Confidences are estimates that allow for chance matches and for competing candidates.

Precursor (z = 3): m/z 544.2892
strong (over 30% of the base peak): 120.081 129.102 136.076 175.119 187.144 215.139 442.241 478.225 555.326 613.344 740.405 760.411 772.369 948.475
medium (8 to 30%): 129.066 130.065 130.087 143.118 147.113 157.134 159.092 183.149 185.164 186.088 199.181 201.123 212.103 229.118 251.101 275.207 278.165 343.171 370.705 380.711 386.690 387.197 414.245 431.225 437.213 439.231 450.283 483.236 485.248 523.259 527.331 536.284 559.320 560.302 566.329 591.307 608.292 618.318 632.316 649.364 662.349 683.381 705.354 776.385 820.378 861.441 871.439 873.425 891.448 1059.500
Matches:
#1 RDAVLQGMFYFRK	confident, 99%
Modified residues: none | Elemental formula: C75H115N21O18S | Theoretical neutral mass: 1629.8450 Da | Precursor mass error: +0.5 ppm | Intensity explained: 51%
Interpreted peaks: y1 = 147.113 | y3 = 450.283 | y4 = 613.344 | y5 = 760.411 | y5(2+) = 380.711 | y6 = 891.448 | y7 = 948.475 | b3 = 343.171 | b4 = 442.241 | b5 = 555.326 | b5(2+) = 278.165 | b6 = 683.381 | b7 = 740.405 | b7(2+) = 370.705 | b8 = 871.439 | y1-H2O = 129.102 | y1-NH3 = 130.087 | y8-NH3 = 1059.500 | a4 = 414.245 | a5 = 527.331 | internal-QG = 186.088 | imm(F) = 120.081 | imm(Y) = 136.076

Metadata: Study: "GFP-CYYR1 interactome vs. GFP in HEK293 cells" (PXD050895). The specimen is from Homo sapiens. Sample details: strain: HEK293; material: cell lysate; extract: GFP-Trap affinity pull-down. enzyme=trypsin. Acquisition details: instrument Q Exactive HF-X, fragmentation HCD.